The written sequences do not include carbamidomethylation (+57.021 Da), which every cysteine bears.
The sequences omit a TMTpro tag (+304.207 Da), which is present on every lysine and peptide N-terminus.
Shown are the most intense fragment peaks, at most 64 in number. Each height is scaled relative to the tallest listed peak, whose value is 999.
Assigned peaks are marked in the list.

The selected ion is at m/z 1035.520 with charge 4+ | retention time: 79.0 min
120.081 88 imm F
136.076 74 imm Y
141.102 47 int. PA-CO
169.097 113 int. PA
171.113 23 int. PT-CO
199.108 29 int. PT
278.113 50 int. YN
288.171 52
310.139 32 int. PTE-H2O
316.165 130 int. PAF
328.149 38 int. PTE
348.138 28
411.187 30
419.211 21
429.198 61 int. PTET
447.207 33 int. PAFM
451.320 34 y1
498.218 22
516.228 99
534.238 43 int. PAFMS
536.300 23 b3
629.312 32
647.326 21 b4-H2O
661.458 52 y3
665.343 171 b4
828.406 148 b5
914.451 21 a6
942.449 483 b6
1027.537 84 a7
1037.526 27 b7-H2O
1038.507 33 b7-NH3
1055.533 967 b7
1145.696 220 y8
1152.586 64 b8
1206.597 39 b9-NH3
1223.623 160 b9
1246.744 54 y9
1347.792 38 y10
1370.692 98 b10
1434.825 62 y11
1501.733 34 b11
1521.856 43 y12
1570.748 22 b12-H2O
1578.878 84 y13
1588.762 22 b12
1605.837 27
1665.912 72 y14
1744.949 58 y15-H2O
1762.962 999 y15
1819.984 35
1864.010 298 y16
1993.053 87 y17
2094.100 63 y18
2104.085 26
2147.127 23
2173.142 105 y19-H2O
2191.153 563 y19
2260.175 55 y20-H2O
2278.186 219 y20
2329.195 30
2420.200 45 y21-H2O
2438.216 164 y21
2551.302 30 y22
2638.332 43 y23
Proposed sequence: SGSEYNLPAFMSLCSPTETPSGSSTTPSSGRPLK
Assignment confidence: very strong, 99%
Monoisotopic mass: 4138.0484 Da | Taxon: Rattus norvegicus | Observed mass: 4138.051 Da | Order taken from the database: S1-S3, P27-R31, P32-L33

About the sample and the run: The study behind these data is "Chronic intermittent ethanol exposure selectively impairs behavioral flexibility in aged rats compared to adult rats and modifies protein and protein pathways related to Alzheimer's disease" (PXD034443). This sample is of Rattus norvegicus origin. Conditions of this sample: material: hippocampus; time: aged (70 weeks old at start); tmt mix: ethanol gavage and water gavage rats; fraction: 9. Digestion enzyme: trypsin. Instrument for these spectra: Q Exactive HF.